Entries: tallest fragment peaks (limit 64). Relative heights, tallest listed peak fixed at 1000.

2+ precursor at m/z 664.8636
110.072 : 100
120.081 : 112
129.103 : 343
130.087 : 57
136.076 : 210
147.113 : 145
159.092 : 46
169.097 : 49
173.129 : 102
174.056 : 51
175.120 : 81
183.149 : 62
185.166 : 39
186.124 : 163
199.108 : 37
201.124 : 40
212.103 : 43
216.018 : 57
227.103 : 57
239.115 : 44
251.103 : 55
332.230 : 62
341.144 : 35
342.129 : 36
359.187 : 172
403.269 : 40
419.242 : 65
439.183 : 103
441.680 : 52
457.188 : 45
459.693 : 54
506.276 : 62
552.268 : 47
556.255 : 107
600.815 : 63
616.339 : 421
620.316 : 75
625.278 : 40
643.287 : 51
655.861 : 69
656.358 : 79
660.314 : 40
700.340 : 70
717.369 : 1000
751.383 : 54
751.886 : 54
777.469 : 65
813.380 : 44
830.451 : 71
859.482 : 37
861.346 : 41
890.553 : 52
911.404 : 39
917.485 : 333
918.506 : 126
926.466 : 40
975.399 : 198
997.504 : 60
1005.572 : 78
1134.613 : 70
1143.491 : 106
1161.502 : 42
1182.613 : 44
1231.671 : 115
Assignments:
- 120.081: F immonium
- 129.103: y_1-H2O
- 130.087: y_1-NH3
- 147.113: y_1
- 332.230: y_3
- 342.129: int(PED)
- 403.269: y_4
- 439.183: b_4
- 552.268: b_5
- 616.339: y_11^2
- 655.861: p-H2O^2
- 656.358: p-NH3^2
- 777.469: y_7
- 813.380: b_7
- 890.553: y_8
- 926.466: b_8
- 997.504: b_9
- 1005.572: y_9
- 1134.613: y_10
- 1182.613: b_11
- 1231.671: y_11
Potential peptides:
1. PPEDIFNLAGKK [very high]
Modifications: none
Formula: C61H97N15O18
Calculated monoisotopic mass: 1327.7136 Da
Error: -0.7 ppm
From protein: N-acetylneuraminate-9-phosphate synthase (Nans, Q99J77)
Protein positions: 323-334
Neutral mass: 1327.713 Da
Cleavage: one end was not made by the enzyme
Stretches of unproven order: F6-N7, G10-K11

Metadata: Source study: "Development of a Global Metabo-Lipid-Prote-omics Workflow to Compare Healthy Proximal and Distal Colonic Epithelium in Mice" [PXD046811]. Source species: Mus musculus. Protease used: trypsin. Measured on Q Exactive HF-X (HCD).